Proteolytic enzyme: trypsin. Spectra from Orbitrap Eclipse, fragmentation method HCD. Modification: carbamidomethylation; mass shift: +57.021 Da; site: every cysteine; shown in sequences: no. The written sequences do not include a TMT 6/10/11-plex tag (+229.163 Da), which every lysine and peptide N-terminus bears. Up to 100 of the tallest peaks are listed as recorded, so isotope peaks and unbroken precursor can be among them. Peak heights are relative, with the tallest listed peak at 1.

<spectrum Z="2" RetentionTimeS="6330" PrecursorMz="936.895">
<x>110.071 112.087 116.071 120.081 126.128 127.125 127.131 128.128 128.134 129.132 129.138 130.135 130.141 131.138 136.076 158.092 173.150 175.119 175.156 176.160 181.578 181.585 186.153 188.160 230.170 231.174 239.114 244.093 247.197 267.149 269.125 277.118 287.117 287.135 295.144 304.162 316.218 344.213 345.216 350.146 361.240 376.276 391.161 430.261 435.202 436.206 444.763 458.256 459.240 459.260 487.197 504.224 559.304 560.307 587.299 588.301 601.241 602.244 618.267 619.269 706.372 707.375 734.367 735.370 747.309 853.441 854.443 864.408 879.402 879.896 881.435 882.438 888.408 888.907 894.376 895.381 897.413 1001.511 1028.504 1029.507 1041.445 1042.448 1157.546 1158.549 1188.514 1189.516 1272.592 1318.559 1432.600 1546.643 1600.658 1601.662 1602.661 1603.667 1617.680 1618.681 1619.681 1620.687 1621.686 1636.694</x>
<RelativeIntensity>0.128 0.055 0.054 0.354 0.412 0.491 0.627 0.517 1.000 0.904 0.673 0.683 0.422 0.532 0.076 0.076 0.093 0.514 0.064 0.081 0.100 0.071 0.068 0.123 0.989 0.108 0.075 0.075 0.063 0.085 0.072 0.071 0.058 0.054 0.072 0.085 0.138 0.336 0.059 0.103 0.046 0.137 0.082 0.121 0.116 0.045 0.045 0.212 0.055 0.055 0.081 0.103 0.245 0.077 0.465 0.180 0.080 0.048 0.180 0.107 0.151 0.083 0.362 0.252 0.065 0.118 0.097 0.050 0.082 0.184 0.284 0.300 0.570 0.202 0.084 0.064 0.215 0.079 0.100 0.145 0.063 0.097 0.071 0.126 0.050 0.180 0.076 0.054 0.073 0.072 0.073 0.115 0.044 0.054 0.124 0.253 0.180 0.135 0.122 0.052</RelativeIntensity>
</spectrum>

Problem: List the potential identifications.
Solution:
#1 NNEFFFENS[Phospho]MER, probability 0.99

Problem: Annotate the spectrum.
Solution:
112.087 → R-NH3 immonium
120.081 → F immonium
126.128 → tag reporter
127.125 → tag reporter
127.131 → tag reporter
128.128 → tag reporter
128.134 → tag reporter
129.132 → tag reporter
129.138 → tag reporter
130.135 → tag reporter
130.141 → tag reporter
131.138 → tag reporter
158.092 → y1-NH3+
175.119 → y1+
230.170 → cleaved tag
231.174 → cleaved tag M+1
287.135 → y2-NH3+
304.162 → y2+
316.218 → a1+
344.213 → b1+
345.216 → b1+ M+1
391.161 → NEF internal
430.261 → a2+
435.202 → y3+
436.206 → y3+ M+1
458.256 → b2+
459.260 → b2+ M+1
504.224 → y4-H3PO4+
559.304 → a3+
560.307 → a3+ M+1
587.299 → b3+
588.301 → b3+ M+1
618.267 → y5-H3PO4+
619.269 → y5-H3PO4+ M+1
706.372 → a4+
707.375 → a4+ M+1
734.367 → b4+
735.370 → b4+ M+1
747.309 → y6-H3PO4+
853.441 → a5+
854.443 → a5+ M+1
864.408 → b5-NH3+
881.435 → b5+
882.438 → b5+ M+1
894.376 → y7-H3PO4+
895.381 → y7-H3PO4+ M+1
1028.504 → b6+
1041.445 → y8-H3PO4+
1157.546 → b7+
1188.514 → y9-H3PO4+